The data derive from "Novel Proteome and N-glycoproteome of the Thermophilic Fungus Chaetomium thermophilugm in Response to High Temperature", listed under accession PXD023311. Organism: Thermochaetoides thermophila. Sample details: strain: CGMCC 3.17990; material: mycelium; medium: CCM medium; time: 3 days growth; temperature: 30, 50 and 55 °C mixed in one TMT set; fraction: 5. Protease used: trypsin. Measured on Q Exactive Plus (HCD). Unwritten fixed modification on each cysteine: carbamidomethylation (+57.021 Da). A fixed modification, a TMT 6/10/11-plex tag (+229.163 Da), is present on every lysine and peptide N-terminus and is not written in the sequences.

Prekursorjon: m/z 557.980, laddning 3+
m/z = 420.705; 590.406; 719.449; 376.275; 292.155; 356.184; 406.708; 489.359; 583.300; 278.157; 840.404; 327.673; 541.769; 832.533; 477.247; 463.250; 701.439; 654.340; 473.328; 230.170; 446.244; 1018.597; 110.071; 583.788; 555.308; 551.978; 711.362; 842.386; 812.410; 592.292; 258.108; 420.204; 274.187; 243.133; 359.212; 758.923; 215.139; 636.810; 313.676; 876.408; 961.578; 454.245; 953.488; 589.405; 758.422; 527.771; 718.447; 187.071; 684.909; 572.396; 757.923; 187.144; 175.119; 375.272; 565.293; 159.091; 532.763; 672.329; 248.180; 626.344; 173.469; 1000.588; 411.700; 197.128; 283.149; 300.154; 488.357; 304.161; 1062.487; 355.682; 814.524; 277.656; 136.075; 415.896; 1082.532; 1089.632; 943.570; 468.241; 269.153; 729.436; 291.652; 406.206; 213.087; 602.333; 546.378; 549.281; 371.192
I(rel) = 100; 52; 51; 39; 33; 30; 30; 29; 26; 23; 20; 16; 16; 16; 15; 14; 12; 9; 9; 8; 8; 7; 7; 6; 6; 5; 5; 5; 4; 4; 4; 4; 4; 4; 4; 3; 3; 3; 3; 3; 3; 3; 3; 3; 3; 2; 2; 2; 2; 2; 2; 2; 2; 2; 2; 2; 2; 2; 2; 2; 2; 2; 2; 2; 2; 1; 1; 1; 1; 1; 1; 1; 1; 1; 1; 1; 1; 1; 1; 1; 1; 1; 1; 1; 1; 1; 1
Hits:
* ESHAGEIETLK (almost certain, 99%)
Elemental formula: C67[13C]8H124N16[15N]2O24
Calculated monoisotopic mass: 1670.9245 Da
Share of listed intensity explained: 79%
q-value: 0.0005
Organism: Chaetomium thermophilum
Precursor neutral mass: 1670.918 Da
Residues whose order the peaks leave open: none
Identified fragments: 376.275: y1 | 489.359: y2 | 590.406: y3 | 719.449: y4 | 832.533: y5 | 961.578: y6 | 1018.597: y7 | 1089.632: y8 | 359.212: b1 | 446.244: b2 | 583.300: b3 | 292.155: b3^2 | 654.340: b4 | 327.673: b4^2 | 711.362: b5 | 356.184: b5^2 | 840.404: b6 | 420.705: b6^2 | 953.488: b7 | 477.247: b7^2 | 1082.532: b8 | 541.769: b8^2 | 592.292: b9^2 | 572.396: y3-H2O | 701.439: y4-H2O | 814.524: y5-H2O | 943.570: y6-H2O | 1000.588: y7-H2O | 565.293: b3-H2O | 283.149: b3-H2O^2 | 411.700: b6-H2O^2 | 468.241: b7-H2O^2 | 532.763: b8-H2O^2 | 555.308: a3 | 626.344: a4 | 812.410: a6 | 551.978: prec-H2O^3 | 187.071: internal GE | 187.144: internal TL-CO | 197.128: internal TL-H2O | 215.139: internal TL | 243.133: internal EI | 258.108: internal AGE | 300.154: internal GEI | 371.192: internal AGEI | 110.071: Imm-H | 230.170: whole tag